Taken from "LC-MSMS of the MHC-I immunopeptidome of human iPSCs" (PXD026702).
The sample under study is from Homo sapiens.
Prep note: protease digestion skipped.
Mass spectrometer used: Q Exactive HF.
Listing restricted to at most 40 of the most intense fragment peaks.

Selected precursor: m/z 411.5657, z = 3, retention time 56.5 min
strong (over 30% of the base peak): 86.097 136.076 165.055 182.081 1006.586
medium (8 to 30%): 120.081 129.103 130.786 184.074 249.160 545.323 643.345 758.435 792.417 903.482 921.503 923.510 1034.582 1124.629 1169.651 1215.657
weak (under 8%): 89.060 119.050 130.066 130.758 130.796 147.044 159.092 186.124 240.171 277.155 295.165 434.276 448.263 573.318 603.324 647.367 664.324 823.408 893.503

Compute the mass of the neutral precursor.
1231.675 Da, which is the difference m/z − 1.00728 multiplied by 3.

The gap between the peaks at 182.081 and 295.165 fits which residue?
The residue mass of leucine or isoleucine (L/I) is 113.084, which matches the gap of 113.084.

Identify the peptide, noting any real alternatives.
1) KKFWGKYLY | very strong

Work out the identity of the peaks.
136.076 imm(Y) | 182.081 y1 | 86.097 imm(L/I) | 129.103 b2^2+ | 921.503 b7-17 | 120.081 imm(F) | 1034.582 b8-17 | 758.435 b6-17 | 643.345 y5 | 573.318 b4-17 | 647.367 b5 | 240.171 b2-17 | 186.124 int GK | 159.092 imm(W) | 295.165 y2 | 277.155 y2-18

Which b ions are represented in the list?
b2 and b5.